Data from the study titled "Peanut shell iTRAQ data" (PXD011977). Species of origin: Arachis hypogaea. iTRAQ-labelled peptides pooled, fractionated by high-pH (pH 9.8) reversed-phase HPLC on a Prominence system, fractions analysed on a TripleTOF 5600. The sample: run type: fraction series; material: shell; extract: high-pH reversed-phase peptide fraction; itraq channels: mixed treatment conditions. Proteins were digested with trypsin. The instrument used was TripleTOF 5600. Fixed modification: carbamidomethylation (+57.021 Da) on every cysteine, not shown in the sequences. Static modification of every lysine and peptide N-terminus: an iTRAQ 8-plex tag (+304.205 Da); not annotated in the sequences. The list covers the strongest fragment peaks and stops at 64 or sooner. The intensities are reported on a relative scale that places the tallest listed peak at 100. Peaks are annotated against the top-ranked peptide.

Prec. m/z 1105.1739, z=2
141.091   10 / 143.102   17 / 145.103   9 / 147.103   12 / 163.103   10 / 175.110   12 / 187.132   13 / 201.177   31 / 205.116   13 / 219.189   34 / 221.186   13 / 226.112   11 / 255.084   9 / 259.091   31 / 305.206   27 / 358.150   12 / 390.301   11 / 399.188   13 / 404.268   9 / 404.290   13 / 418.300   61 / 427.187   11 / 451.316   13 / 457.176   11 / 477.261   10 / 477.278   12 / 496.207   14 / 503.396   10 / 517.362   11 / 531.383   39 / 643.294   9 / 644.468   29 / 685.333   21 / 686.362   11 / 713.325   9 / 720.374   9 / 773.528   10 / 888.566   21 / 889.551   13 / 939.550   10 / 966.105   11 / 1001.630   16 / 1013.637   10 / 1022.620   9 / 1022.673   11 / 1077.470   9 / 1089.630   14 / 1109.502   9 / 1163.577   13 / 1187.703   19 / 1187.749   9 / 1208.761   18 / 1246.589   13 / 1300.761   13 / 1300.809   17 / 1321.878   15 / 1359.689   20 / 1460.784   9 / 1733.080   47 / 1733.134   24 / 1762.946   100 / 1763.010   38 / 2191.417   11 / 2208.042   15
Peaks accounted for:
- 418.300: b1
- 1733.080: b10
- 531.383: b2
- 644.468: b3
- 1187.703: b8
- 1001.630: b6
- 1300.761: b9
- 477.278: y4
- 966.105: b12²⁺
- 1022.673: y6
- 390.301: a1
- 773.528: b4
- 503.396: a2
- 1013.637: b13-H2O²⁺
- 1022.620: b13²⁺
Ranking: {"LLIEDIGELKPTIF": "99%"}
Calculated monoisotopic mass: 2208.3231 Da | Share of listed intensity explained: 28% | Bonds covered: 10 of 13 | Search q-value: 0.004 | Termini: one end was not made by the enzyme